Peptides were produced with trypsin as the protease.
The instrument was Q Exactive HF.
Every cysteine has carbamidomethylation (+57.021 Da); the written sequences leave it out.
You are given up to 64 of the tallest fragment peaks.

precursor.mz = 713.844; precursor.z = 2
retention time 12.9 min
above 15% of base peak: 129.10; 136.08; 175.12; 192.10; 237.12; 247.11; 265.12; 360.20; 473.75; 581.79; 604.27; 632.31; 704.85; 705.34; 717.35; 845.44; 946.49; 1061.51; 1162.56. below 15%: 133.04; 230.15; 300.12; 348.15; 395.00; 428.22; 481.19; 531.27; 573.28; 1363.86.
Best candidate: YTTDTKIEDNAR 99%
Modified residues: none
Molecular formula: C59H95N17O24
Theoretical neutral mass: 1425.6736 Da
Matched intensity: 85%
Backbone bonds with an ion: 9 of 11
Order taken from the database: E8-D9, N10-A11
Marked peaks:
136.08 imm Y
175.12 y1
230.15 internal-TK
237.12 a2
247.11 b2-H2O
265.12 b2
348.15 b3-H2O
360.20 y3
473.75 y8++
481.19 b4
531.27 y9++
573.28 y10-NH3++
581.79 y10++
604.27 y5
632.31 y11++
704.85 parent-H2O++
705.34 parent-NH3++
717.35 y6
845.44 y7
946.49 y8
1061.51 y9
1162.56 y10